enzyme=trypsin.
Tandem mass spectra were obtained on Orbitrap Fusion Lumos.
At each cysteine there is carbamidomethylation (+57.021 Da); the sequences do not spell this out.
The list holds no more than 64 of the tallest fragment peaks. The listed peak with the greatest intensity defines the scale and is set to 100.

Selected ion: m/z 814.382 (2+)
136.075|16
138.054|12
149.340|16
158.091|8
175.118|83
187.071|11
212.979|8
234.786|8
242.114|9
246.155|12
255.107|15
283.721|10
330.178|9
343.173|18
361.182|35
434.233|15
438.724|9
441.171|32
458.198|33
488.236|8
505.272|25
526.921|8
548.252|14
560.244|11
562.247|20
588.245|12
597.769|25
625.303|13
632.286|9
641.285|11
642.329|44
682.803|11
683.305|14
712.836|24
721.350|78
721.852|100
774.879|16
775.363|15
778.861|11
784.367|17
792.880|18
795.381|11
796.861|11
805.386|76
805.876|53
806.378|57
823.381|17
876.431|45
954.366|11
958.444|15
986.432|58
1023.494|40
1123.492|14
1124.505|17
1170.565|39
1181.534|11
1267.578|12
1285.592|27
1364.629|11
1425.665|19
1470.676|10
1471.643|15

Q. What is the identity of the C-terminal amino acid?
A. R, arginine.

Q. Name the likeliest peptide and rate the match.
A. ADRDFFAYHASTAR
Est. probability: 99%

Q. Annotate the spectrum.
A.
- imm(Y), 136.075
- y1-NH3, 158.091
- y1, 175.118
- b2, 187.071
- y2, 246.155
- y3-NH3, 330.178
- b3, 343.173
- y4, 434.233
- y8²⁺, 438.724
- b4-NH3, 441.171
- b4, 458.198
- y5, 505.272
- b9²⁺, 562.247
- b5-NH3, 588.245
- b10²⁺, 597.769
- y6-NH3, 625.303
- b11-H2O²⁺, 632.286
- b11²⁺, 641.285
- y6, 642.329
- b12-H2O²⁺, 682.803
- b12-H2O²⁺ iso1, 683.305
- y12-NH3²⁺, 712.836
- y12²⁺, 721.350
- y12²⁺ iso1, 721.852
- y13²⁺, 778.861
- y7, 805.386
- parent-NH3²⁺, 805.876
- parent-NH3²⁺ iso1, 806.378
- y8, 876.431
- a8, 958.444
- b8, 986.432
- y9, 1023.494
- b9, 1123.492
- b9 iso1, 1124.505
- y10, 1170.565
- y11-H2O, 1267.578
- y11, 1285.592

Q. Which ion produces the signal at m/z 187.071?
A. Identity of m/z 187.071: b2 - the first 2 residues (AD), charge 1+.

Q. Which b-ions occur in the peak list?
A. b2, b3, b4, b8, b9, b10 and b11.

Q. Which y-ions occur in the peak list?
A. y1, y2, y4, y5, y6, y7, y8, y9, y10, y11, y12 and y13.